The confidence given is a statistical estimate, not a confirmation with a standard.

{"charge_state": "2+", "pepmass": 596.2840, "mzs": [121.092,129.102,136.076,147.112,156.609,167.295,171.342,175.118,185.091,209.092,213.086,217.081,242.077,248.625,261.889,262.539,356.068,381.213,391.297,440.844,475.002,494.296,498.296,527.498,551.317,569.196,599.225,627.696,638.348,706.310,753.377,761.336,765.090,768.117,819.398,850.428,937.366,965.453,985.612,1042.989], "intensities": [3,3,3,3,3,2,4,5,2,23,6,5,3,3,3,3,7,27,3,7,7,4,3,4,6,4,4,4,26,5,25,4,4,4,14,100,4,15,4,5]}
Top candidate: EPDPDSGISFK, probability 0.90
Formula: C52H78N12O20 | Calculated monoisotopic mass: 1190.5455 Da | Error: +6.6 ppm | Intensity explained: 66% | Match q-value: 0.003 | Stretches of unproven order: E1-P2, S9-F10
Annotated peaks: y8+ 850.43; y3+ 381.21; y6+ 638.35; y7+ 753.38; b2-H2O+ 209.09; y9+ 965.45; PD internal 213.09; y5+ 551.32; y4+ 494.30; y1-H2O+ 129.10; y1+ 147.11; PD-CO internal 185.09

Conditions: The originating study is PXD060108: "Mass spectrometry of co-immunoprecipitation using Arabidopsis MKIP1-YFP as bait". Sampled organism(s): Arabidopsis thaliana. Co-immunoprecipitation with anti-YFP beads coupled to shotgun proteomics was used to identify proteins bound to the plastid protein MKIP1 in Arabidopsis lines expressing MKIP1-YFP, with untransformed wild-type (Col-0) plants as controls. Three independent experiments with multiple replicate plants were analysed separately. Conditions of this sample: strain: Col-0; extract: anti-YFP co-immunoprecipitate. The digestion used trypsin. The instrument in this experiment was Q Exactive. Fragment m/z values are singly charged equivalents where a charge could be assigned, and as recorded otherwise.